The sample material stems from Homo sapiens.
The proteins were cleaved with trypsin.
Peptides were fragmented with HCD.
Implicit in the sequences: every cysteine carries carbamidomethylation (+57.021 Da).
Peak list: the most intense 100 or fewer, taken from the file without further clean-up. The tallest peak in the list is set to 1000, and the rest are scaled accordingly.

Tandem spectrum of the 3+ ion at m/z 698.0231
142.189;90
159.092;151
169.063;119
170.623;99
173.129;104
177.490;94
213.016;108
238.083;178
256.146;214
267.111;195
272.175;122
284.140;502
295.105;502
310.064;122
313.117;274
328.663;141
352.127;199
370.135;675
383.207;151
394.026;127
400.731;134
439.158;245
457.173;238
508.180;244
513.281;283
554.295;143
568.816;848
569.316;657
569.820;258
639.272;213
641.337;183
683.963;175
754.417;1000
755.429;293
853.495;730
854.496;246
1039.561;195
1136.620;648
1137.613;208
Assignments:
  513.281 y5
  641.337 y6 +Q
  754.417 y7 +L
  853.495 y8 +V
  1039.561 y9 +W
  1136.620 y10 +P
  568.816 y10++
  169.063 b2 +(pyro)-QG
  313.117 b4 +SG
  370.135 b5 +G
  457.173 b6 +S
  238.083 b3-H2O
  295.105 b4-H2O
  352.127 b5-H2O
  439.158 b6-H2O
  639.272 b8-H2O
  256.146 int PW-CO
  284.140 int PW
  383.207 int PWV
  159.092 Imm-W
  569.316 y10++ isotope
  569.820 y10++ 2nd isotope
  854.496 y8 isotope
Proposed peptide: (pyro)-QGSGGSSILGEPWVLQGHATK, firm, 99%
Mods: cyclisation to pyroglutamate on the N-terminus
Monoisotopic mass: 2091.0385 Da
Precursor error: +4.3 ppm
Share of listed intensity explained: 78%
Cleavages seen: 10 of 20
Taxon: Homo sapiens
Observed mass: 2091.047 Da
Stretches of unproven order: Q1-G2, S3-G4, S7-E11, G17-K21